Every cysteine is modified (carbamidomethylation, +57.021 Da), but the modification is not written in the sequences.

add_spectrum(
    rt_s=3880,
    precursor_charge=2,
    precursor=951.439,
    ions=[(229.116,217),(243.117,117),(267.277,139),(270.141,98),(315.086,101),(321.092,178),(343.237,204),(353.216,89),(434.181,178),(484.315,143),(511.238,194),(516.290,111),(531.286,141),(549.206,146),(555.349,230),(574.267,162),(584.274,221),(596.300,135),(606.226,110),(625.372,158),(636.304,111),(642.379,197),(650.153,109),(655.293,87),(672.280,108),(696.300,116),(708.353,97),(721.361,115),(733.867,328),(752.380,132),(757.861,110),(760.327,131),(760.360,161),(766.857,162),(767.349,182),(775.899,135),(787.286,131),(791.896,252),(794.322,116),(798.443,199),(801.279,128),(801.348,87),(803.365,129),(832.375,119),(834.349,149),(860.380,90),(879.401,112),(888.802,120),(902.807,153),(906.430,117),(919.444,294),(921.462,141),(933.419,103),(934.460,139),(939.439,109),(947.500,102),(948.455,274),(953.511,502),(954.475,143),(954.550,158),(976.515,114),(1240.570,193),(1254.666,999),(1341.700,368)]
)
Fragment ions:
321.092	b2+
434.181	b3+
549.206	b4+
834.349	b14-NH3++
939.439	y8+
1240.570	y11+
Possible identities:
  (+42.01)-MM(+15.99)LDLGPFSDEKFDAK - tentative, 55%
  (+42.01)-M(+15.99)MLDLGPFSDEKFDAK - speculative, 35%
The site of the modification is ambiguous.
Measured neutral mass: 1900.863 Da

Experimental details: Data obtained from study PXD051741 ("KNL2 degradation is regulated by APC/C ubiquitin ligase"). Sample from Arabidopsis thaliana. Sample details: extract: IgG bead affinity purification, in-gel tryptic digest. Enzymatic digestion was performed using trypsin. Run on maXis.